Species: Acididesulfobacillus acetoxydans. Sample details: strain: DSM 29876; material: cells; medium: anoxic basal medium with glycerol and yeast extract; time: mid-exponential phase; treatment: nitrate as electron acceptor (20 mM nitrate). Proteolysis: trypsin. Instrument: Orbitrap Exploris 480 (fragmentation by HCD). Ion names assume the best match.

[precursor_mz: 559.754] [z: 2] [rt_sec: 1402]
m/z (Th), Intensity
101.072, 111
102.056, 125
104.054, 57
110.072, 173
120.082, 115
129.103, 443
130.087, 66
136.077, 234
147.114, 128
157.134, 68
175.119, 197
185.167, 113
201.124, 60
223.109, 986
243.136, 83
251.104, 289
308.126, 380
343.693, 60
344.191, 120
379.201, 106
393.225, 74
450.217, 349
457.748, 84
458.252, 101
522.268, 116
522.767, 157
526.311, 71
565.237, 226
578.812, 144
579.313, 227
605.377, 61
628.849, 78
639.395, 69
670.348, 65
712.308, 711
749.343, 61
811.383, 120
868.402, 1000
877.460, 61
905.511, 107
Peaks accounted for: y1 175.12, y4 450.22, y5 565.24, y6 712.31, y7 811.38, y8 868.40, b2 251.10, b3 308.13, a2 223.11, immonium M 104.05, immonium F 120.08, immonium Y 136.08
Peptide: SYGVFDGMSR
Estimated confidence: 99%
Alternatives: none in contention
Share of listed intensity explained: 60%
Cleavages seen: 6 of 9
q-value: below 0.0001
From protein: Spore cortex biosynthesis protein, YabQ-like (DEACI_0537, A0A8S0VVP4)
Location: 81-90
Taxon: Acididesulfobacillus acetoxydans
Measured neutral mass: 1117.493 Da
Residues whose order the peaks leave open: S1-Y2, G7-S9